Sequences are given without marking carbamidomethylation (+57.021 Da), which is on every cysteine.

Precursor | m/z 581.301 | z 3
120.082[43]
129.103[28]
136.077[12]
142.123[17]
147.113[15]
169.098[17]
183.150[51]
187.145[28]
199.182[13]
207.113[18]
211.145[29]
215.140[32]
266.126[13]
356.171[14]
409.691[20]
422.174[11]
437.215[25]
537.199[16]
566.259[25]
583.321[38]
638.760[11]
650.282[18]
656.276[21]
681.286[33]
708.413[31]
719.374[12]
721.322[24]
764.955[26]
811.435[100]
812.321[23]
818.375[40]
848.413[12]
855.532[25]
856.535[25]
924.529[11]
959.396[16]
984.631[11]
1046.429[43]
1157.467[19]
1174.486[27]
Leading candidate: RIPTDIDLPAIDCDK [0.99]
Modifications: only the fixed ones; Molecular formula: C74H124N20O26S; Theoretical neutral mass: 1740.8716 Da; Bond coverage: 8 of 14; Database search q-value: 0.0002; Measured neutral mass: 1740.881 Da; Order not fixed by the main ion series: R1-D5, I6-D7, C13-D14
Fragment assignments:
y1 147.113
y3 422.174
y4 537.199
y5 650.282
y6 721.322
y7 818.375
y7(2+) 409.691
b5 583.321
b7 811.435
b8 924.529
y1-H2O 129.103

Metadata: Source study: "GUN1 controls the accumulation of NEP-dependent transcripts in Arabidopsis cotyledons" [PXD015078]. Organism(s): Arabidopsis thaliana. Conditions of this sample: strain: Col-0; genotype: wild type; material: seedlings (cotyledons); treatment: none (no lincomycin); time: 6 days after sowing; extract: soluble protein fraction. Protease used: trypsin. Mass spectrometer used: Q Exactive.